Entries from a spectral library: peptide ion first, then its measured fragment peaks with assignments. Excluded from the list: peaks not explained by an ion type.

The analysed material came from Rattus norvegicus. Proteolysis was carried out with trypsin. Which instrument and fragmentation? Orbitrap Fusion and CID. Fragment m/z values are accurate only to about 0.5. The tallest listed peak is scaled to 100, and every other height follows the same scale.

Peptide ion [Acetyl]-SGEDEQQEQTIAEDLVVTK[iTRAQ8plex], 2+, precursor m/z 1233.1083
1178.85 [100] [y8]
1179.69 [58] [y8 13C]
651.55 [42] [y3]
1269.59 [42] [b11-H2O]
1270.60 [36] [b11-H2O 13C]
552.40 [34] [y2]
1156.42 [23] [b10-H2O]
1107.68 [20] [y7]
1174.47 [19] [b10]
451.43 [19] [y1]
1392.84 [18] [y10]
945.45 [18] [b8]
1914.95 [17] [b17 13C]
978.72 [17] [y6]
1168.70 [15] [y18^2]
1913.95 [14] [b17]
750.66 [13] [y4]
1157.60 [11] [b10-H2O 13C]
1175.53 [11] [b10 13C]
1358.74 [11] [b12]
1715.75 [10] [b15]
1287.62 [10] [b11]
1520.81 [10] [y11]
Posterior probability: 0.99

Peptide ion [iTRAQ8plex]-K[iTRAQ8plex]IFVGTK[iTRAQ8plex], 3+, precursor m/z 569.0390
499.37 [100] [b3^2]
369.30 [90] [b1^2]
548.85 [89] [b4^2]
609.40 [59] [y3]
425.81 [57] [b2^2]
563.11 [50] [precursor-H2O^3]
708.46 [42] [y4]
855.60 [35] [y5]
451.30 [31] [y1]
968.57 [26] [y6]
552.39 [21] [y2]
627.92 [17] [b6^2]
610.36 [17] [y3 13C]
577.39 [15] [b5^2]
856.45 [14] [y5 13C]
534.42 [10] [y2-H2O]
452.38 [9] [y1 13C]
Posterior probability: 0.99

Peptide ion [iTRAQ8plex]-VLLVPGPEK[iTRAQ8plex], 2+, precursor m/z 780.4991
831.49 [100] [y5]
729.55 [90] [b4]
832.50 [36] [y5 13C]
630.48 [34] [b3]
730.55 [25] [b4 13C]
404.36 [19] [b1]
930.57 [18] [y6]
1156.72 [18] [y8]
517.43 [14] [b2]
1157.75 [10] [y8 13C]
771.47 [9] [precursor-H2O^2]
1043.63 [8] [y7]
677.43 [8] [y3]
931.61 [7] [y6 13C]
631.49 [7] [b3 13C]
451.39 [6] [y1]
518.34 [5] [b2 13C]
826.50 [5] [b5]
734.41 [4] [y4]
1044.58 [4] [y7 13C]
813.58 [3] [y5-H2O]
Posterior probability: 0.99

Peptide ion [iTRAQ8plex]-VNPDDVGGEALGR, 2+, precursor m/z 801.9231
758.51 [100] [y8]
1199.61 [98] [y12]
845.45 [83] [b5]
1085.58 [77] [y11]
404.31 [60] [b1]
1200.60 [59] [y12 13C]
518.37 [54] [b2]
873.52 [50] [y9]
1086.58 [43] [y11 13C]
730.43 [32] [b4]
846.47 [23] [b5 13C]
874.47 [22] [y9 13C]
792.92 [18] [precursor-H2O^2]
1187.64 [13] [b9]
416.32 [12] [y4]
659.41 [11] [y7]
376.30 [10] [a1]
519.35 [9] [b2 13C]
1182.58 [9] [y12-NH3]
944.56 [8] [b6]
405.37 [8] [b1 13C]
1188.67 [6] [b9 13C]
1258.68 [5] [b10]
971.52 [4] [y10-NH3]
945.53 [4] [b6 13C]
1068.52 [4] [y11-NH3]
988.63 [4] [y10]
1259.65 [4] [b10 13C]
602.39 [4] [y6]
Posterior probability: 0.99

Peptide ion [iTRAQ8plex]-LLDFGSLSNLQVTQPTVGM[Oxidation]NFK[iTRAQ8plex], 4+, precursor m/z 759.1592
682.97 [100] [b10^2]
607.44 [76] [y8^2]
835.54 [73] [y12^2]
721.96 [73] [y10^2]
796.55 [66] [b12^2]
451.42 [35] [y1]
916.55 [25] [y5]
847.09 [25] [b13^2]
992.62 [25] [y15^2]
747.02 [23] [b11^2]
1050.69 [19] [b7]
712.50 [19] [y3]
771.48 [18] [y11^2]
911.11 [17] [b14^2]
892.03 [14] [y13^2]
937.61 [14] [b6]
949.04 [13] [y14^2]
917.55 [13] [y5 13C]
598.42 [12] [y2]
418.39 [12] [b1]
646.48 [12] [b3]
1213.75 [10] [y8]
850.62 [10] [b5]
Posterior probability: 0.99